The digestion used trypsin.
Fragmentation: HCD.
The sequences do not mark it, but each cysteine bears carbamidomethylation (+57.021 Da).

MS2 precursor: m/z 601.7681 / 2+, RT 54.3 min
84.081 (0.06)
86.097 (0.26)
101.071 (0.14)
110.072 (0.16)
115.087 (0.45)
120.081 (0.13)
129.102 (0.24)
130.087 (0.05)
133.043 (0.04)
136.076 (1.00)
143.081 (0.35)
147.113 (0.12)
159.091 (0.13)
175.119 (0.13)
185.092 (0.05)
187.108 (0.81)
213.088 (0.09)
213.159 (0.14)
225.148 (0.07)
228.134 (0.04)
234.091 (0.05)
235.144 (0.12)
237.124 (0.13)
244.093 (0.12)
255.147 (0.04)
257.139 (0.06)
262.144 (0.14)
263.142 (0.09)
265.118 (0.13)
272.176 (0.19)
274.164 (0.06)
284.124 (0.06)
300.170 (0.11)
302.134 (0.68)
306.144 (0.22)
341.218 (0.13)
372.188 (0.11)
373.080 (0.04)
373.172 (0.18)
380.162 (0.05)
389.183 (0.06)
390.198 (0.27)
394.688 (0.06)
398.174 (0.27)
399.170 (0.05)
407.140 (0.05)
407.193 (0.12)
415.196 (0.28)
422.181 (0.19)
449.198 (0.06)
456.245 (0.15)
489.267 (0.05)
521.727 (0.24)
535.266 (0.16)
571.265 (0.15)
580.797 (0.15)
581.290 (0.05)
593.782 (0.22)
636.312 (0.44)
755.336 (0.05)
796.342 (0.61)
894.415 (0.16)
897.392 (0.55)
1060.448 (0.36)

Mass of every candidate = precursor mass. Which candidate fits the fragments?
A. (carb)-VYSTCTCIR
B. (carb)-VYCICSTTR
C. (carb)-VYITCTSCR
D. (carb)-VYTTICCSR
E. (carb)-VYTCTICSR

E fits best.

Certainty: 0.99
Assignments: 86.097 (imm. L/I) | 115.087 (a1) | 133.043 (imm. C(cam)) | 136.076 (imm. Y) | 143.081 (b1) | 175.119 (y1) | 237.124 (int(YT-28)) | 265.118 (int(YT)) | 306.144 (b2) | 389.183 (b3-18) | 407.193 (b3) | 422.181 (y3) | 449.198 (y7^2) | 521.727 (y8-18^2) | 535.266 (y4) | 636.312 (y5) | 796.342 (y6) | 897.392 (y7) | 1060.448 (y8)